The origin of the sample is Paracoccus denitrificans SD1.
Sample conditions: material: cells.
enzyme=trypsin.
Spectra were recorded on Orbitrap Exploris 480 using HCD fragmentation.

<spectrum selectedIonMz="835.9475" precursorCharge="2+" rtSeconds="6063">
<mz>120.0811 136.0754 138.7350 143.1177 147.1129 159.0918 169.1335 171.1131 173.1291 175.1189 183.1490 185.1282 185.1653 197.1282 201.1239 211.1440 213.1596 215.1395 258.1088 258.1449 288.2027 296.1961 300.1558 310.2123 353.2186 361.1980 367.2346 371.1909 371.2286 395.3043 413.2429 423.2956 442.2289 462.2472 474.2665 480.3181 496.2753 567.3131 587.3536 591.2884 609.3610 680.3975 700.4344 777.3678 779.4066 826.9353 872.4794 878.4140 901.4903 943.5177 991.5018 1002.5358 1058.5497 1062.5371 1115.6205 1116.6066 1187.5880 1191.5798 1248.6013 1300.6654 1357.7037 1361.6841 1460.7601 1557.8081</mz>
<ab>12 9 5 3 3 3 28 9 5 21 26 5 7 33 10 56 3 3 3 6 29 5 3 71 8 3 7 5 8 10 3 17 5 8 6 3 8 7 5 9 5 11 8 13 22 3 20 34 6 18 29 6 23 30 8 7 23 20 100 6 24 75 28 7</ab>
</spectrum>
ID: LPVLGEALTWETWR, probability 99%
Formula: C79H119N19O21
Monoisotopic mass: 1669.8828 Da
Mass error: -1.4 ppm
Intensity explained: 73%
Bonds covered: 13 of 13
Protein: site-specific DNA-methyltransferase (adenine-specific) (Pden_1525, A1B281)
Taxon: Paracoccus denitrificans
Precursor neutral mass: 1669.880 Da
Stretches of unproven order: none
Assignments:
143.1177 → int LG-CO
159.0918 → Imm-W
169.1335 → int PV-CO
171.1131 → int LG
175.1189 → y1
183.1490 → a2
185.1282 → int AL
185.1653 → int VL-CO
197.1282 → int PV
211.1440 → b2
213.1596 → int VL
215.1395 → int LT
258.1088 → int GEA
300.1558 → int LGE
310.2123 → b3
361.1980 → y2
367.2346 → int PVLG
371.1909 → int LGEA
395.3043 → a4
423.2956 → b4
462.2472 → y3
480.3181 → b5
496.2753 → int PVLGE
567.3131 → int PVLGEA
591.2884 → y4
609.3610 → b6
680.3975 → b7
777.3678 → y5
779.4066 → y13^2+
826.9353 → precursor-H2O^2+
878.4140 → y6
991.5018 → y7
1062.5371 → y8
1191.5798 → y9
1248.6013 → y10
1361.6841 → y11
1460.7601 → y12
1557.8081 → y13
Probably co-isolated: LSIGLEDAGDLIADIR, 2+, precursor 835.95. Ions: b2 201.1239, y2 288.2027, b4 371.2286, y4 474.2665, y5 587.3536, y6 700.4344, y8 872.4794, y9 943.5177, y10 1058.5497, y11 1187.5880, y13 1357.7037